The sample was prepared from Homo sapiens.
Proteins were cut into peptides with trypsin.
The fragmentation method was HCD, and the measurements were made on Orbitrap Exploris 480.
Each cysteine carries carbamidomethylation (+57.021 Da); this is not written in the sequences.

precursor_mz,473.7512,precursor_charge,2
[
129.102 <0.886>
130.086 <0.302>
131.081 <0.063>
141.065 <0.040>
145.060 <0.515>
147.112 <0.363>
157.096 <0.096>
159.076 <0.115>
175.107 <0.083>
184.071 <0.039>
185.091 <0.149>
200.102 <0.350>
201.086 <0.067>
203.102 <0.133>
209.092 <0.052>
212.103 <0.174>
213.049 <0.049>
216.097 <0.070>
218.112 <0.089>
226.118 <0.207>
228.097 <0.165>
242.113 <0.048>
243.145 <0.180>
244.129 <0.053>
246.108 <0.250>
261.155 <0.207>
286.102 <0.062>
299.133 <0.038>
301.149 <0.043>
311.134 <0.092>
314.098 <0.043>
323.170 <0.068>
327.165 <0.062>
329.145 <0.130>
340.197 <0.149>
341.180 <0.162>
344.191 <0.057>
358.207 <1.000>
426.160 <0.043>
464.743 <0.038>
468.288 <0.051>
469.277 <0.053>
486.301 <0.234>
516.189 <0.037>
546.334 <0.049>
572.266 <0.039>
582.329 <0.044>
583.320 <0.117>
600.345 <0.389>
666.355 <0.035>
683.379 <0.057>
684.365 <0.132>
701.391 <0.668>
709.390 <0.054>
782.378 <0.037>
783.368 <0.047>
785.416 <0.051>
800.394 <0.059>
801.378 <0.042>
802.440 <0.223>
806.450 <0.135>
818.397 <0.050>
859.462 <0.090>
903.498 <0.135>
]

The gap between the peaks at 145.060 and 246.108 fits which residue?
gap=101.048; residue=threonine (T); residue mass=101.048

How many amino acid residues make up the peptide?
It contains 9 residues.

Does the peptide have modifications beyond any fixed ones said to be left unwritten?
No.

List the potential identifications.
SGTTNKPNK
Estimated confidence: 0.99

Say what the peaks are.
147.11 → y1
261.16 → y2
358.21 → y3
486.30 → y4
600.35 → y5
701.39 → y6
802.44 → y7
859.46 → y8
145.06 → b2
246.11 → b3
800.39 → b8
129.10 → y1-H2O
130.09 → y1-NH3
243.15 → y2-H2O
244.13 → y2-NH3
340.20 → y3-H2O
341.18 → y3-NH3
468.29 → y4-H2O
469.28 → y4-NH3
583.32 → y5-NH3
683.38 → y6-H2O
684.37 → y6-NH3
785.42 → y7-NH3
228.10 → b3-H2O
329.15 → b4-H2O
572.27 → b6-NH3
782.38 → b8-H2O
783.37 → b8-NH3
218.11 → a3
464.74 → parent-H2O^2+
131.08 → int. GT-CO
141.07 → int. GT-H2O
159.08 → int. GT
175.11 → int. TT-CO
185.09 → int. TT-H2O
203.10 → int. TT
212.10 → int. PN
216.10 → int. TN
344.19 → int. TNK